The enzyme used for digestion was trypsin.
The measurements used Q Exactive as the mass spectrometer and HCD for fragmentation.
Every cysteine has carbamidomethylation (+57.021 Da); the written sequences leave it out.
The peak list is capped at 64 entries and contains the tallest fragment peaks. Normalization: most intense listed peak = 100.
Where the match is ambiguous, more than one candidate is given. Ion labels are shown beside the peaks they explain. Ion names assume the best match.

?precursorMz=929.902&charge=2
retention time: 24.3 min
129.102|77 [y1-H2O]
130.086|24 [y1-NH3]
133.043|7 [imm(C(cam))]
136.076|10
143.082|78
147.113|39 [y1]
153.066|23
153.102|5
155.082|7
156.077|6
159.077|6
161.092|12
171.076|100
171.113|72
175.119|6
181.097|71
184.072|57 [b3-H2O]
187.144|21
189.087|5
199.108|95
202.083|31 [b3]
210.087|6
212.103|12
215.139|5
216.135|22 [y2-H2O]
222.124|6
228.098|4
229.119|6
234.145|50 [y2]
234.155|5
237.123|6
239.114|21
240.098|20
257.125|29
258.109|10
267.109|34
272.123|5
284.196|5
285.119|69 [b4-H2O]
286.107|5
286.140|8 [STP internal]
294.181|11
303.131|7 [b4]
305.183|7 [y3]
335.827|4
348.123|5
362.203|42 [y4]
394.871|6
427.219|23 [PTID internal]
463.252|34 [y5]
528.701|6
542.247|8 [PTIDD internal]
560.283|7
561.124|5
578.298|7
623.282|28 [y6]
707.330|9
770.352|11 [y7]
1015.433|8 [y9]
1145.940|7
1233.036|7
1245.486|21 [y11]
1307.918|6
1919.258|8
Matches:
#1 GGSTPTIDDNMFCTGASK [confident]
Cleavages seen: 11 of 17